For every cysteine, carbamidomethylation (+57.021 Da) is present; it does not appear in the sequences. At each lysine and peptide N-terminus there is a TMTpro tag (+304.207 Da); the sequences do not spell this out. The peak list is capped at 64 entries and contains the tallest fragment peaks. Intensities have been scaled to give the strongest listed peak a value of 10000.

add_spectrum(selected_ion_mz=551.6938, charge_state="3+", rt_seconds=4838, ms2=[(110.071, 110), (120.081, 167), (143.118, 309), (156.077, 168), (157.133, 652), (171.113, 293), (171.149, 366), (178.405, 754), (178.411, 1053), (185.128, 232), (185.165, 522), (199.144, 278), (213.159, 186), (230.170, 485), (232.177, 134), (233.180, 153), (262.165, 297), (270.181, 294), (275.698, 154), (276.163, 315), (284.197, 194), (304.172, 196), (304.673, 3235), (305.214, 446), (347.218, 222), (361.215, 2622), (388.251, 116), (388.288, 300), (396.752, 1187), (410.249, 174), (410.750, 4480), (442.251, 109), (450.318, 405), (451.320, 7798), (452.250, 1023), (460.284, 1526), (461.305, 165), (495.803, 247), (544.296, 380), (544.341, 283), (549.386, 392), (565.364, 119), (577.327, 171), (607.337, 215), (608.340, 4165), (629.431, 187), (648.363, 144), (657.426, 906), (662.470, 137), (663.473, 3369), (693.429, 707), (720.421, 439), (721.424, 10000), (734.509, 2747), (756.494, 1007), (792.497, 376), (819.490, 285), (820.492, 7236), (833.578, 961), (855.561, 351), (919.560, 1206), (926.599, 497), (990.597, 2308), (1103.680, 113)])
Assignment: M(ox)VGLVVAIVK
Confidence: very high
Modifications: oxidation on M1
Chemical formula: C64[13C]14H139N13[15N]4O18S
Error: +2.4 ppm
Intensity explained: 70%
Bond coverage: 8 of 9
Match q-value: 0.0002
From protein: Pseudouridylate synthase 1 homolog (PUS1, Q9Y606)
Protein's organism: Homo sapiens
Order not fixed by the main ion series: V2-G3
Explained peaks: 721.424: b4 | 451.320: y1 | 820.492: b5 | 608.340: b3 | 663.473: y3 | 734.509: y4 | 990.597: b7 | 919.560: b6 | 452.250: b1 | 756.494: b5-CH4SO | 833.578: y5 | 657.426: b4-CH4SO | 693.429: a4 | 157.133: internal-AI-CO | 185.165: internal-LV-CO | 926.599: b7-CH4SO | 305.214: intact tag | 792.497: a5 | 171.149: internal-VV-CO | 855.561: b6-CH4SO | 143.118: internal-GL-CO | 270.181: internal-VGL | 171.113: internal-GL | 544.341: b3-CH4SO | 199.144: internal-VV | 185.128: internal-AI | 284.197: internal-VAI | 213.159: internal-LV | 275.698: y2^2 | 1103.680: b8

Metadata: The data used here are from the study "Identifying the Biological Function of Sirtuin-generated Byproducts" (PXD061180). The sample under study is from Homo sapiens. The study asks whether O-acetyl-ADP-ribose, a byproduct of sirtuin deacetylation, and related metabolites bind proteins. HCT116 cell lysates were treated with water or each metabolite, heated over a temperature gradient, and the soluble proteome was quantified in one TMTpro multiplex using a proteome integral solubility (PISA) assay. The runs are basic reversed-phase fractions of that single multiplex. The sample: strain: HCT116; material: cell lysate; extract: soluble fraction after 48-58 °C heat gradient; multiplexed treatments: water control, O-acetyl-ADP-ribose, ADP-ribose, nicotinamide, NAD, AMP (1 mM each). The proteins underwent trypsin digestion. Which instrument and fragmentation? Orbitrap Fusion Lumos and HCD.